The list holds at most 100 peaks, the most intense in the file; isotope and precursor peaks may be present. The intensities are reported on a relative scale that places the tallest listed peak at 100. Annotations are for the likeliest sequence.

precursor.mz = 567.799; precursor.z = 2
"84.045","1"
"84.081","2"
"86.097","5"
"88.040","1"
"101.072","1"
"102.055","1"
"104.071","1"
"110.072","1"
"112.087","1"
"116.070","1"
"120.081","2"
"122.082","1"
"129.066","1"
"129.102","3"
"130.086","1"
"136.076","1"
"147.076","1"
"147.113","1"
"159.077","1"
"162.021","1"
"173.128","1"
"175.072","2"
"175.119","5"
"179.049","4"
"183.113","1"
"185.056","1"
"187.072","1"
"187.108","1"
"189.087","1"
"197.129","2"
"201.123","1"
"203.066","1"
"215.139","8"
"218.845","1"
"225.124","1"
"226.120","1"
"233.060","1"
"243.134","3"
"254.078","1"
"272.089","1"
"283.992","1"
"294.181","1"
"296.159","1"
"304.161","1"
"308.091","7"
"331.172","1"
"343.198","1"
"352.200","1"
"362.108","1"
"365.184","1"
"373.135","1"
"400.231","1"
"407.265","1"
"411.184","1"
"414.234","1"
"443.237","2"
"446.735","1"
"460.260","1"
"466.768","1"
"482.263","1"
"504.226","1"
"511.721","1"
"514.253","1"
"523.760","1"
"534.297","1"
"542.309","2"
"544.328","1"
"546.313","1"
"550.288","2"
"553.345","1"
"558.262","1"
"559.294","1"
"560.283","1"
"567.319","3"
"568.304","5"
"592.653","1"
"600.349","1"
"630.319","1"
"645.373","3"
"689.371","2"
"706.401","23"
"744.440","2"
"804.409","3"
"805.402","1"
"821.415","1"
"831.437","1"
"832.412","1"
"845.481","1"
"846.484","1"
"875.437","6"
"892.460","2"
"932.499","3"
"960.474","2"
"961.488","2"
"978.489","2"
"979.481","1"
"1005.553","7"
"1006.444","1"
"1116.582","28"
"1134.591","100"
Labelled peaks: 84.045 E-H2O immonium, 86.097 L/I immonium, 88.040 D immonium, 102.055 a1, 112.087 R-NH3 immonium, 120.081 F immonium, 175.119 y1, 215.139 a2, 225.124 b2-H2O, 243.134 b2, 296.159 b3-H2O, 304.161 y2, 411.184 b4-H2O, 443.237 y3-NH3, 446.735 y7²⁺, 460.260 y3, 542.309 y4-NH3, 558.262 b5-H2O, 559.294 precursor-NH3²⁺, 689.371 y5-NH3, 706.401 y5, 804.409 y6-NH3, 821.415 y6, 831.437 b7, 875.437 y7-NH3, 892.460 y7, 960.474 b8, 1005.553 y8, 1134.591 precursor
ID: ELADFVRER, 0.99
Mods: none
Elemental formula: C49H79N15O16
Matched intensity: 65%
Cleavages seen: 7 of 8
Taxon: Homo sapiens
Measured neutral mass: 1133.583 Da

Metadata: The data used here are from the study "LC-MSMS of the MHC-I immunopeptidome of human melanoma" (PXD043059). Organism of origin: Homo sapiens. Sample details: extract: MHC class I immunoprecipitated peptides. Undigested sample; no protease applied. Acquisition was done on orbitrap.